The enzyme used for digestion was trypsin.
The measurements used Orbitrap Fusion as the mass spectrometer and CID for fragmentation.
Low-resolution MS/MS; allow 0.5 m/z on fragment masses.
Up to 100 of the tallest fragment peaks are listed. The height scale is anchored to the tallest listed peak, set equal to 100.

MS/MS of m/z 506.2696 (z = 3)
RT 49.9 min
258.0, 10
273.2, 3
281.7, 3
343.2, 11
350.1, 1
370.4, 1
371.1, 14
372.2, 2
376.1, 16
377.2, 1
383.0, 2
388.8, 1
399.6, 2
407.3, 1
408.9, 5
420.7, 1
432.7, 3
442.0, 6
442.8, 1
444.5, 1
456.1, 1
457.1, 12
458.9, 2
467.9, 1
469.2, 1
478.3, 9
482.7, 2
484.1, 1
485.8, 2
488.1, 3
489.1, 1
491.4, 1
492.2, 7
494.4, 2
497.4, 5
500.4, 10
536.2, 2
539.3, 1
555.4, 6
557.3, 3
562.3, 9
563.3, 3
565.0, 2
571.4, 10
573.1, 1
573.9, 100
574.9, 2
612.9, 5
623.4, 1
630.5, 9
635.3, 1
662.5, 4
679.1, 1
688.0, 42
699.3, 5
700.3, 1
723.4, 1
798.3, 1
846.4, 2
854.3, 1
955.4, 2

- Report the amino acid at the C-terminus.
  K (lysine).

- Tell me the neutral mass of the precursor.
  1515.787 Da, calculated as (m/z − 1.00728) × 3.

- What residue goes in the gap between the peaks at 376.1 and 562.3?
  Peak-to-peak difference 186.2; matches tryptophan (W), residue mass 186.1.

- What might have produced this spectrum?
  AADLPDRDTWK[TMT6plex]
Chance of being right: 0.99

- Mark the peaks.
  376.1 → y1
562.3 → y2
281.7 → y2++
573.9 → y7++
383.0 → y7+++
630.5 → y8++
688.0 → y9++
258.0 → b3
371.1 → b4
478.3 → b9++
571.4 → b10++
343.2 → a4
500.4 → precursor-H2O+++
372.2 → b4 13C
377.2 → y1 13C
563.3 → y2 13C

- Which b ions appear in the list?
  b3, b4, b9 and b10.

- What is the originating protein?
  Sodium- and chloride-dependent GABA transporter 1 (SLC6A1, P30531), residues 38 to 48.